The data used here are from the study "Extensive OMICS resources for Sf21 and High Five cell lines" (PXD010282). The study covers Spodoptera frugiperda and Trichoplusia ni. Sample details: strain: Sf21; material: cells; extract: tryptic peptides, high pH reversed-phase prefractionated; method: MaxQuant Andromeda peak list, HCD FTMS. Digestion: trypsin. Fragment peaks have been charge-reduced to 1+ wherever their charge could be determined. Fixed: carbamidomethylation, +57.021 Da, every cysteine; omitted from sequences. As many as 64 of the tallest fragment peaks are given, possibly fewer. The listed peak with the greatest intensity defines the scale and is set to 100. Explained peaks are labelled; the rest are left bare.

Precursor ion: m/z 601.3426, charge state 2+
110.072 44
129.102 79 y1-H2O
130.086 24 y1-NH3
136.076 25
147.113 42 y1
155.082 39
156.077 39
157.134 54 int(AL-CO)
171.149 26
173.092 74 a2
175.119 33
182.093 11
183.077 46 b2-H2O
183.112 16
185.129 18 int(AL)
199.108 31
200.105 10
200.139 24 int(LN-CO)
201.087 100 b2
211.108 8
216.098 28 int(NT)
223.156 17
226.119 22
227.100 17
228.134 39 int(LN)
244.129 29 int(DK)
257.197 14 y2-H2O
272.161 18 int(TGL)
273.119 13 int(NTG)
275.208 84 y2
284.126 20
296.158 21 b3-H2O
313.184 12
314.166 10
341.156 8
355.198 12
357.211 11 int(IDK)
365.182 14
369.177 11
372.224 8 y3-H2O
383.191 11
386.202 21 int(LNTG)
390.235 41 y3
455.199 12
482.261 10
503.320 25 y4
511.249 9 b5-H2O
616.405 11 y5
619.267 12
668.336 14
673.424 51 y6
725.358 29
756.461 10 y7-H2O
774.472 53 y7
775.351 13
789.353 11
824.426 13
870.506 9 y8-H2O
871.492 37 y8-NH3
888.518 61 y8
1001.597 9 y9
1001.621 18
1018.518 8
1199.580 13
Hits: {"EALNTGLIDKK": 0.99}
Modified residues: none | Molecular formula: C52H92N14O18 | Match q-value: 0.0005 | Measured neutral mass: 1200.671 Da | Order taken from the database: E1-A2